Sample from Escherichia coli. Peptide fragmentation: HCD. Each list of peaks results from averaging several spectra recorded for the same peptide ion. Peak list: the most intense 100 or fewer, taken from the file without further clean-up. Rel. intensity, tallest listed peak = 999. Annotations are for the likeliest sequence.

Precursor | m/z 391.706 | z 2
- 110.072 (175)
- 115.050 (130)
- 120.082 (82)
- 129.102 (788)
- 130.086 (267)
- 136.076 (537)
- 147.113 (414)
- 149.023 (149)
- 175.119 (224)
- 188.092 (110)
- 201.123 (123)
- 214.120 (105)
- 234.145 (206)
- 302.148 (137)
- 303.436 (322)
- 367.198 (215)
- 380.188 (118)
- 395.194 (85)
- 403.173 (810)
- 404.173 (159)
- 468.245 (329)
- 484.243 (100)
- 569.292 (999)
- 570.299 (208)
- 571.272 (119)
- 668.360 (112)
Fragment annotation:
m/z 147.11: y1 +K
m/z 367.20: y3 +GY
m/z 468.25: y4 +T
m/z 569.29: y5 +T
m/z 668.36: y6 +V
m/z 115.05: b2 +GG
m/z 214.12: b3 +V
m/z 129.10: y1-H2O
m/z 130.09: y1-NH3
m/z 201.12: int. VT
m/z 136.08: Imm-Y
m/z 570.30: y5 isotope
Sequence: GGVTTGYK (confident)
Formula: C34H55N9O12 | Calculated monoisotopic mass: 781.3970 Da | Intensity explained: 60% | Cleavages seen: 5 of 7